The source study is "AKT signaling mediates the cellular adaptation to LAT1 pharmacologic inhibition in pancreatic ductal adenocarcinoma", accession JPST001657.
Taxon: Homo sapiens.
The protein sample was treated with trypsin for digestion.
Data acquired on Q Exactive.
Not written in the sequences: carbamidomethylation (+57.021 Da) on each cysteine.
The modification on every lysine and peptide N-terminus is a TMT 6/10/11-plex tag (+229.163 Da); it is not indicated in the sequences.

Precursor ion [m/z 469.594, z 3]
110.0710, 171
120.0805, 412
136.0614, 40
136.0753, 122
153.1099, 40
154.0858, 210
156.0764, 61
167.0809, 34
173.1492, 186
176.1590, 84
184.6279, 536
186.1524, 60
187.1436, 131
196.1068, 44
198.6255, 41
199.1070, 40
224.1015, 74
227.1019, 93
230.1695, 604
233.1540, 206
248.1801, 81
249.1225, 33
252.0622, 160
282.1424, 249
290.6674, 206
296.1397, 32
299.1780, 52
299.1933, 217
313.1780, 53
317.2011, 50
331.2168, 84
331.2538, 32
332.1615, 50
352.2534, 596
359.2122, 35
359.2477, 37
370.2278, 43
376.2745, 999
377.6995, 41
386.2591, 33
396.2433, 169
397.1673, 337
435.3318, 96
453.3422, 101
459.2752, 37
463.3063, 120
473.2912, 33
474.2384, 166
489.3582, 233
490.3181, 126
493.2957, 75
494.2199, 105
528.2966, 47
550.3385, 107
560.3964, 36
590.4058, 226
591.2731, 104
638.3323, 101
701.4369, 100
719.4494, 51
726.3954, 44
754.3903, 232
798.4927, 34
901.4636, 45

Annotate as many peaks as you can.
230.1695  whole tag
359.2477  y1-17
376.2745  y1
396.2433  b2-98
397.1673  b1
489.3582  y2
493.2957  b3-98
494.2199  b2
590.4058  y3
591.2731  b3
701.4369  y4-18
719.4494  y4
798.4927  y5-18

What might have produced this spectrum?
S(ph)PPPETIK
Conf.: 0.95
Also possible: none in contention

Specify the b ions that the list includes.
b1, b2 and b3.

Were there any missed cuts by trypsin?
Count: 0.